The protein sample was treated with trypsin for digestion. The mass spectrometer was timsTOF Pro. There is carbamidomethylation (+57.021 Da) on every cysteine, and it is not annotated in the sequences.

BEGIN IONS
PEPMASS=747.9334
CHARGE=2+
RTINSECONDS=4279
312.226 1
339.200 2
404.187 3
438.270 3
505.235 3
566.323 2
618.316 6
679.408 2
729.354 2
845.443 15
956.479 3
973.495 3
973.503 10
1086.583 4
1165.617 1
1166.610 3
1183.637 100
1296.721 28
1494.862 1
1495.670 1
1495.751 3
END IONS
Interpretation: VVIPLQVQLTGGDR, probability 99%
PTMs: none
Share of listed intensity explained: 97%
Protein match: Zona pellucida sperm-binding protein 4-like (LOC116065541, A0A8D0A457)
Residues: 102-115
What each peak is:
1183.637,y11
1296.721,y12
845.443,y8
973.503,y9
618.316,y6
1086.583,y10
1166.610,y11-17
438.270,internal-PLQV
404.187,y4
505.235,y5
956.479,y9-17
339.200,internal-PLQ
566.323,internal-PLQVQ
729.354,y7-17
679.408,internal-PLQVQL
1165.617,y11-18
1494.862,p
312.226,b3